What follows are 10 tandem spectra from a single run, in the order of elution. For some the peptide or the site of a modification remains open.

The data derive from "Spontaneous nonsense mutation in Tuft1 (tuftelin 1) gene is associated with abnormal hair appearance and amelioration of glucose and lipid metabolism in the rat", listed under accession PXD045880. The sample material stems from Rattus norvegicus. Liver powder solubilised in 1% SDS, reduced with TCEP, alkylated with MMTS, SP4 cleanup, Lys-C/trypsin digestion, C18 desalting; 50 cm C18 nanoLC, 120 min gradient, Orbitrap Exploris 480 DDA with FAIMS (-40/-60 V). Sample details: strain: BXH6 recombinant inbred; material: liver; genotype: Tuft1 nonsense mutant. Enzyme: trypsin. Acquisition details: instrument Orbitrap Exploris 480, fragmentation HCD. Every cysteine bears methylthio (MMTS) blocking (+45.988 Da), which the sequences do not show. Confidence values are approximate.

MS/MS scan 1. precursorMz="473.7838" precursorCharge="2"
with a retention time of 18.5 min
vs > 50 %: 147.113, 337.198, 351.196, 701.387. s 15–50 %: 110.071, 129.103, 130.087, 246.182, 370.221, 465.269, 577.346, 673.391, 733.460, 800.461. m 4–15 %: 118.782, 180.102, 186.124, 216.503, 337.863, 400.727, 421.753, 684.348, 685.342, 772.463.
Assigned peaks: [(147.113, "y1 +K"), (246.182, "y2 +V"), (577.346, "y5 +PPH"), (370.221, "b3 +NVR"), (701.387, "b6 +PPH"), (351.196, "b6^2+"), (800.461, "b7 +V"), (400.727, "b7^2+"), (129.103, "y1-H2O"), (130.087, "y1-NH3"), (186.124, "a2"), (673.391, "a6"), (772.463, "a7"), (465.269, "parent-NH3^2+"), (110.071, "immonium H")]
Proposed peptide: NVRPPHVK
Match confidence: 65%

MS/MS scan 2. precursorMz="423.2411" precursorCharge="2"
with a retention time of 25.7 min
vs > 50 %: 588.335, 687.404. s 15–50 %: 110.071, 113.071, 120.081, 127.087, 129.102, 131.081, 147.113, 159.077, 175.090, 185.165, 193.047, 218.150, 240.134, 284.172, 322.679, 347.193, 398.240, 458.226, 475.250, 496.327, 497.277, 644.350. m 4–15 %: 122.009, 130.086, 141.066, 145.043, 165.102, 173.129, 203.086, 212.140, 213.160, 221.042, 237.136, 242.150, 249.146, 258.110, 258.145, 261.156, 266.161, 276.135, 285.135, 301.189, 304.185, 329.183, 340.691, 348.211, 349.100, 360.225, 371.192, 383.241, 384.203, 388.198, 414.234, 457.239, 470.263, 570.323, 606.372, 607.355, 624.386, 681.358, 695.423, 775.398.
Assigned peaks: [(147.113, "y1 +K"), (218.150, "y2 +A"), (347.193, "y3 +E"), (475.250, "y4 +Q"), (588.335, "y5 +L"), (687.404, "y6 +V"), (159.077, "b2 +GT"), (258.145, "b3 +V"), (129.102, "y1-H2O"), (130.086, "y1-NH3"), (329.183, "y3-H2O"), (457.239, "y4-H2O"), (458.226, "y4-NH3"), (570.323, "y5-H2O"), (141.066, "b2-H2O"), (240.134, "b3-H2O"), (681.358, "b7-H2O"), (131.081, "a2"), (414.234, "parent-H2O^2+"), (185.165, "int(VL-CO)"), (213.160, "int(VL)"), (242.150, "int(LQ)"), (258.110, "int(QE)"), (371.192, "int(LQE)"), (470.263, "int(VLQE)")]
Proposed peptide: GTVLQEAK
Match confidence: 95%
Modified residues: none; Chemical formula: C36H64N10O13; Error: +2.6 ppm; Bond coverage: 6 of 7

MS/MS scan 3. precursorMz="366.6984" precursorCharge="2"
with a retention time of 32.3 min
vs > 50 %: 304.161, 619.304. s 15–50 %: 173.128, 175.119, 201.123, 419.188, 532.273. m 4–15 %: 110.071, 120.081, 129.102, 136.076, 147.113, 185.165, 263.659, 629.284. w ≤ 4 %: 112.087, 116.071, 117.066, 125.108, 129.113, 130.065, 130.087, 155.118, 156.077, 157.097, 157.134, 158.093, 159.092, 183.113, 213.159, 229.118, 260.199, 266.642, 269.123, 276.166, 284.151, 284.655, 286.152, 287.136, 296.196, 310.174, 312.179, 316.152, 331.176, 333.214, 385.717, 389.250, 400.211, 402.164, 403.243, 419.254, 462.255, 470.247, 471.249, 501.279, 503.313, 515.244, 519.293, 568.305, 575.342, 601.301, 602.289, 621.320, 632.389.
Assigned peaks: [(147.113, "y1 +K"), (532.273, "y5"), (266.642, "y5^2+"), (619.304, "y6 +S"), (201.123, "b2 +IS"), (515.244, "b5 +AQD"), (129.102, "y1-H2O"), (130.087, "y1-NH3"), (316.152, "y3-NH3"), (183.113, "b2-H2O"), (173.128, "a2"), (269.123, "int(SAQ-H2O)"), (287.136, "int(SAQ)"), (402.164, "int(SAQD)")]
Proposed peptide: ISAQDAK
Match confidence: 35%

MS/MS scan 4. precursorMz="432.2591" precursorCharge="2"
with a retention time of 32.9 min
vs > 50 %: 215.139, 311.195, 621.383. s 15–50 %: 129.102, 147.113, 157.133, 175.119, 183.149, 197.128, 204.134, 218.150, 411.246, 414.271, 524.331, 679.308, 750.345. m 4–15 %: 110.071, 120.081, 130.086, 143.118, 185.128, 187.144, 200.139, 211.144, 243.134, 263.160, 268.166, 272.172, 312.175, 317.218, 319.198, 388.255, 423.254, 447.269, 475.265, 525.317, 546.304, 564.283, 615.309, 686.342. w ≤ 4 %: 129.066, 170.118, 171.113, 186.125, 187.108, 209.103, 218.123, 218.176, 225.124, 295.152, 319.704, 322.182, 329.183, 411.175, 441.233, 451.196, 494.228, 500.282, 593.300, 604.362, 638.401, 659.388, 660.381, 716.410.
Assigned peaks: [(175.119, "y1 +R"), (312.175, "y2 +H"), (411.246, "y3 +V"), (524.331, "y4 +I"), (621.383, "y5 +P"), (311.195, "y5^2+"), (243.134, "b2 +EL"), (295.152, "y2-NH3"), (604.362, "y5-NH3"), (225.124, "b2-H2O"), (215.139, "a2"), (423.254, "parent-H2O^2+"), (183.149, "int(LP-CO)"), (211.144, "int(LP)"), (447.269, "int(PIVH)"), (110.071, "immonium H")]
Proposed peptide: ELPIVHR
Match confidence: 55%
Lower-ranked matches: EIPIVHR - 30%

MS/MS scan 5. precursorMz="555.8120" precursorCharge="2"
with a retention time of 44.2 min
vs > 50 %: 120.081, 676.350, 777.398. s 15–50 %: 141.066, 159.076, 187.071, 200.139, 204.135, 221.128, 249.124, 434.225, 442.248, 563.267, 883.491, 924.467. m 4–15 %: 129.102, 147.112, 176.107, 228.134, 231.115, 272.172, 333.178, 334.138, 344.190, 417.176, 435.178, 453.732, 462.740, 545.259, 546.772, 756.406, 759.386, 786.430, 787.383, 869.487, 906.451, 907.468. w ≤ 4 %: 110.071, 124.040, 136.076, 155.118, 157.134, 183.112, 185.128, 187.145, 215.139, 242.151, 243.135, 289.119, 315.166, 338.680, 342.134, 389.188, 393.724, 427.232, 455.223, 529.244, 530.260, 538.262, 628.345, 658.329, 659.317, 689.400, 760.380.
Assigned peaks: none
Proposed peptide: unassigned

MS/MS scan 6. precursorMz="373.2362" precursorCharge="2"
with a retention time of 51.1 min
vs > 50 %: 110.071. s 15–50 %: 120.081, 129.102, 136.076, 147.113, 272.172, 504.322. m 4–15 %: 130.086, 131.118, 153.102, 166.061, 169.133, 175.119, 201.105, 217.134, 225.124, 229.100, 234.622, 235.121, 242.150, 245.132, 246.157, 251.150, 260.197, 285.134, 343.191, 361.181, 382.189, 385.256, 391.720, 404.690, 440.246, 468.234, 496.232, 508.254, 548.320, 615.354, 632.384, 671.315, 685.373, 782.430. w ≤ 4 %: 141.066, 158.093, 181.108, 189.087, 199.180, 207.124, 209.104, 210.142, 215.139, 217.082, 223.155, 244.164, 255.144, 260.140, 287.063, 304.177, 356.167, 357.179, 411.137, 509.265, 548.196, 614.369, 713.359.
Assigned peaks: [(147.113, "y1 +K"), (260.197, "y2 +L"), (504.322, "y4 +PF"), (242.150, "b3 +LAG"), (129.102, "y1-H2O"), (130.086, "y1-NH3"), (615.354, "y6-NH3"), (120.081, "immonium F")]
Proposed peptide: LAGPFLK
Match confidence: 70%

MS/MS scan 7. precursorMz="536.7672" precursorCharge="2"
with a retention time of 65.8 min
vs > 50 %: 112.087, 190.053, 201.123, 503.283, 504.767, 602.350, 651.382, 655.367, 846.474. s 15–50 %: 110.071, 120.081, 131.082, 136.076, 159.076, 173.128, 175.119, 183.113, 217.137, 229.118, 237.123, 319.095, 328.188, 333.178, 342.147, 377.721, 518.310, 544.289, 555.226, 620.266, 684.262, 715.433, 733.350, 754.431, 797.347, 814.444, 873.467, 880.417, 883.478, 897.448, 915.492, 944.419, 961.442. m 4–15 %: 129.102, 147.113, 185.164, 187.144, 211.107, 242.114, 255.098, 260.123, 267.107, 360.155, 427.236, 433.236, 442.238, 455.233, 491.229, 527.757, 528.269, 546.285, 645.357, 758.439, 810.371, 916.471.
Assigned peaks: none
Proposed peptide: none found

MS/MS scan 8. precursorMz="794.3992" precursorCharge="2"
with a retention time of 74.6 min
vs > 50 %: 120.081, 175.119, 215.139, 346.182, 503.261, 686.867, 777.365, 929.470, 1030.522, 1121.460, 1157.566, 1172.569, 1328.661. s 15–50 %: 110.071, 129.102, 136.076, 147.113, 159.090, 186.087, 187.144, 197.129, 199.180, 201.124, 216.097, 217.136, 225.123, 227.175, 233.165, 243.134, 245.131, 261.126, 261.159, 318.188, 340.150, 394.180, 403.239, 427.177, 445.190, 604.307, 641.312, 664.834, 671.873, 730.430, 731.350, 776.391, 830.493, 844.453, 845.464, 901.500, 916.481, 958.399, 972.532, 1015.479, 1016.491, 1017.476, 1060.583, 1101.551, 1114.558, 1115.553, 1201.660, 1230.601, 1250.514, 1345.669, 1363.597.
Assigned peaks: [(147.113, "y1 +K"), (916.481, "y9"), (1115.553, "y11 +AQ"), (1230.601, "y12 +D"), (245.131, "b2 +ML"), (129.102, "y1-H2O"), (217.136, "a2")]
Proposed peptide: MLIDAQAEAAEQLGK
Match confidence: 55%

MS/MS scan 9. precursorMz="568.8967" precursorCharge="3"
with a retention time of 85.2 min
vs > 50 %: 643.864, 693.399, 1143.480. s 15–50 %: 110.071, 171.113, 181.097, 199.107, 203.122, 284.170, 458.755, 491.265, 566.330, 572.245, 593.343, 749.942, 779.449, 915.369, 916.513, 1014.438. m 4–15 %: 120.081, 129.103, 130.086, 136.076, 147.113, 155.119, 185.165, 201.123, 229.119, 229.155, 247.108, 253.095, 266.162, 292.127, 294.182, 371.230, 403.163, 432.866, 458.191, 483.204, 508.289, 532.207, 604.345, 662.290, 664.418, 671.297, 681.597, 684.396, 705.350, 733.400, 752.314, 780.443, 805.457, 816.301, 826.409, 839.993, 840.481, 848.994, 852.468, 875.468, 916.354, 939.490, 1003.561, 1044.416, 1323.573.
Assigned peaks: none
Proposed peptide: unidentified

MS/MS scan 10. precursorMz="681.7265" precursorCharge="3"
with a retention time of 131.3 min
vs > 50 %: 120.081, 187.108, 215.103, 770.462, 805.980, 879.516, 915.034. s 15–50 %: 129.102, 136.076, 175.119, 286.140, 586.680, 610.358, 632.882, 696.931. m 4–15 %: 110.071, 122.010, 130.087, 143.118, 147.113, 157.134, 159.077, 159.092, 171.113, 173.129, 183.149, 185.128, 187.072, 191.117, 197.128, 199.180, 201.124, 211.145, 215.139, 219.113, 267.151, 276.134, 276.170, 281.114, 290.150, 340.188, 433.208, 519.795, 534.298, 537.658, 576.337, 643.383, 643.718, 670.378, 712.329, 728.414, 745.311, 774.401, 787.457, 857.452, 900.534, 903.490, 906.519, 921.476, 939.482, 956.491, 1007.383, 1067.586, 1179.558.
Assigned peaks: [(175.119, "y1 +R"), (519.795, "y8^2+"), (576.337, "y9^2+ +L"), (632.882, "y10^2+ +L"), (696.931, "y11^2+ +K"), (770.462, "y12^2+ +F"), (805.980, "y13^2+ +A"), (879.516, "y14^2+ +F"), (586.680, "y14^3+"), (915.034, "y15^2+ +A"), (610.358, "y15^3+"), (643.383, "y16^3+ +V"), (215.103, "b2 +DV"), (286.140, "b3 +A"), (433.208, "b4 +F"), (906.519, "y15-NH3^2+"), (187.108, "a2"), (143.118, "int(VA-CO)"), (171.113, "int(VA)"), (191.117, "int(AF-CO)"), (219.113, "int(AF)"), (276.170, "int(FK)"), (290.150, "int(AFA)"), (120.081, "immonium F"), (136.076, "immonium Y"), (643.718, "y16^3+ iso1")]
Proposed peptide: DVAFAFKLLFYGLNLRR
Match confidence: 99%
Modified residues: none; Chemical formula: C99H151N25O22; Error: +5.4 ppm; Bond coverage: 10 of 16